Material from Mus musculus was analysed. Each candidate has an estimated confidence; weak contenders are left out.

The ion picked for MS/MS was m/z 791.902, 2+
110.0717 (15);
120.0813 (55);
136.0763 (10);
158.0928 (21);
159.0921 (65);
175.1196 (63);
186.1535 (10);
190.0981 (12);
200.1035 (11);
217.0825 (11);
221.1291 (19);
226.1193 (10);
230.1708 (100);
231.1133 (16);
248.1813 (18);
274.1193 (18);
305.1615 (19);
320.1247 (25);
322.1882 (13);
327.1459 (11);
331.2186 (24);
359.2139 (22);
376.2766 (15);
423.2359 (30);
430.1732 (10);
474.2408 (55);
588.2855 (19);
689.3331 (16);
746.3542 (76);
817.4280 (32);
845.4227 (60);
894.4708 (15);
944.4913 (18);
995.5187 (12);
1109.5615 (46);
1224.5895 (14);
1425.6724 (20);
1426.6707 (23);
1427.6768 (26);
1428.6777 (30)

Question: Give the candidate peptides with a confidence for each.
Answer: (tmt)-EN(deam)NTGVVSQ(deam)TFR, probability 0.99

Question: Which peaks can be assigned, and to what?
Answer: immonium F 120.08 | y1-17 158.09 | y1 175.12 | int. SQ(deam) 217.08 | tag ion 230.17 | y2-17 305.16 | y2 322.19 | a1 331.22 | b1 359.21 | y3 423.24 | b2 474.24 | b3 588.29 | b4 689.33 | b5 746.35 | a6 817.43 | b6 845.42 | y8 894.47 | b7 944.49 | y9 995.52 | y10 1109.56 | y11 1224.59

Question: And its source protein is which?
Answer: Ectonucleoside triphosphate diphosphohydrolase 3 (Entpd3, Q8BFW6), residues 80 to 91.

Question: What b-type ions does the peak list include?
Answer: b1, b2, b3, b4, b5, b6 and b7.